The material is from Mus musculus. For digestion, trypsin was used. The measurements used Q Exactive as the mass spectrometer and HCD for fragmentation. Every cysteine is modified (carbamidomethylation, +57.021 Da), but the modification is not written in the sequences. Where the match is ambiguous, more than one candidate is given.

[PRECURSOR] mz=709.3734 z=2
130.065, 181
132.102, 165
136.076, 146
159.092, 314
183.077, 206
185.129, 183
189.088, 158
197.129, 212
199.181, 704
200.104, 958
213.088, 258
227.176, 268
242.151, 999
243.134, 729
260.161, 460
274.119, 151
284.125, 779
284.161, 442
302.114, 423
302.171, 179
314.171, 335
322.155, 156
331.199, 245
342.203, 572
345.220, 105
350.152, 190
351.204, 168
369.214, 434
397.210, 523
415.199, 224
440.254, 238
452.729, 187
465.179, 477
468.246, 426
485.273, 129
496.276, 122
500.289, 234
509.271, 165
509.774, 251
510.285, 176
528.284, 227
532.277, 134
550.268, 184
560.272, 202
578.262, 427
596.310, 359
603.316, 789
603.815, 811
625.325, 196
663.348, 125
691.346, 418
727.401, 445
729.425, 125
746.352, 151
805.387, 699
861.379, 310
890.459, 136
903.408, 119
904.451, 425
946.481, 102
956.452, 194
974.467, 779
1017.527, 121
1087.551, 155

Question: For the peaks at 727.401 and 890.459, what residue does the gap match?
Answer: The observed gap, 163.058, agrees with the residue mass of tyrosine (Y), 163.063.

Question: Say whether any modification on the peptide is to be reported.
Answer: No, nothing to report.

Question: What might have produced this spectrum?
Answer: IIDWYPDAIAQL
Probability correct: 0.99

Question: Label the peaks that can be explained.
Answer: 132.102 = y1+ | 260.161 = y2+ | 331.199 = y3+ | 727.401 = y7+ | 890.459 = y8+ | 227.176 = b2+ | 342.203 = b3+ | 528.284 = b4+ | 691.346 = b5+ | 974.467 = b8+ | 1087.551 = b9+ | 242.151 = y2-H2O+ | 243.134 = y2-NH3+ | 314.171 = y3-NH3+ | 956.452 = b8-H2O+ | 199.181 = a2+ | 500.289 = a4+ | 663.348 = a5+ | 284.125 = PDA internal | 397.210 = PDAI internal | 415.199 = IDW internal | 465.179 = DWY internal | 468.246 = PDAIA internal | 578.262 = IDWY internal | 136.076 = Y immonium | 159.092 = W immonium

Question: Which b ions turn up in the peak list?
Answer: b2, b3, b4, b5, b8 and b9.